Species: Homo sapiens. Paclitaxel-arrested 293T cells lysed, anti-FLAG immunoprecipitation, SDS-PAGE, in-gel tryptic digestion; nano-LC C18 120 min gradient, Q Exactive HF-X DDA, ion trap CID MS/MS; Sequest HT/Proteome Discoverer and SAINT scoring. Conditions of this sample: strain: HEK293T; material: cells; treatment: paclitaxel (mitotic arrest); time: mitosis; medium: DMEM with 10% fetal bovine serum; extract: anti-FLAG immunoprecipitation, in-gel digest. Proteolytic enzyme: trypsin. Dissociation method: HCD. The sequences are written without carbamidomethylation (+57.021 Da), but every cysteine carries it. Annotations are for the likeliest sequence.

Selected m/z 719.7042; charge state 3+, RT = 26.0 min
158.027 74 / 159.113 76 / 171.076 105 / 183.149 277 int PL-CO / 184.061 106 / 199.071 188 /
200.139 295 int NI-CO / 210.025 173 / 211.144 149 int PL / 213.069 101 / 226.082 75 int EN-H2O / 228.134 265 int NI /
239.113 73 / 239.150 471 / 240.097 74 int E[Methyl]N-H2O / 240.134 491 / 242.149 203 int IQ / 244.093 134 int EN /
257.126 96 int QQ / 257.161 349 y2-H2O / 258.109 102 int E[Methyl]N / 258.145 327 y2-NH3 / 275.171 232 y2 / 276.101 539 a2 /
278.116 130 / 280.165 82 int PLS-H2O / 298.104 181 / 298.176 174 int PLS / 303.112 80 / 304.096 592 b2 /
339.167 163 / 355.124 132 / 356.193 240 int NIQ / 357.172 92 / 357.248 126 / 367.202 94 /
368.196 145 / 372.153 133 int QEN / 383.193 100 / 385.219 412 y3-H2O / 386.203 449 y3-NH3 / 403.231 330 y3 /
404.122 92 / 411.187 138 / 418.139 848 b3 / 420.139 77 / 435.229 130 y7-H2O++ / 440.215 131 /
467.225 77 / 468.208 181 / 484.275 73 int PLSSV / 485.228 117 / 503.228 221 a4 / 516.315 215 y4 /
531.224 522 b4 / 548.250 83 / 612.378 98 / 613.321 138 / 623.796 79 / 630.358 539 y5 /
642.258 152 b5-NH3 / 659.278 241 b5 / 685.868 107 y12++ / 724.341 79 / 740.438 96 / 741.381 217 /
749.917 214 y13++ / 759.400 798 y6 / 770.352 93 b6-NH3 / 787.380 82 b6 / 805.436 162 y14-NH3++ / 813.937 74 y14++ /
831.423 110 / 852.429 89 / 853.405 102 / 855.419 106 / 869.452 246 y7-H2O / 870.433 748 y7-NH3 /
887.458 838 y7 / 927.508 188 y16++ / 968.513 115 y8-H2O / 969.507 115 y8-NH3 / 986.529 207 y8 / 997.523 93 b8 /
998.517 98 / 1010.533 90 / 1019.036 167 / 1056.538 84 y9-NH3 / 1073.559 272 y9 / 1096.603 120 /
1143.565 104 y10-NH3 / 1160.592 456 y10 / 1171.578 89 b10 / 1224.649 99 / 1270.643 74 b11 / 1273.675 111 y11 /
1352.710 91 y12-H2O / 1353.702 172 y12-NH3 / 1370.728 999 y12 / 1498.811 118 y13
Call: CE[Methyl]NIQKPLSSVQENIQQK
Certainty: strong, 90%
Lower-ranked matches: none close
Chemical formula: C90H153N27O32S
Bond coverage: 15 of 17
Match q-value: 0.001
Protein match: Kinesin-like protein KIF11 (KIF11, P52732)
Protein positions: 740-757
Neutral mass: 2156.091 Da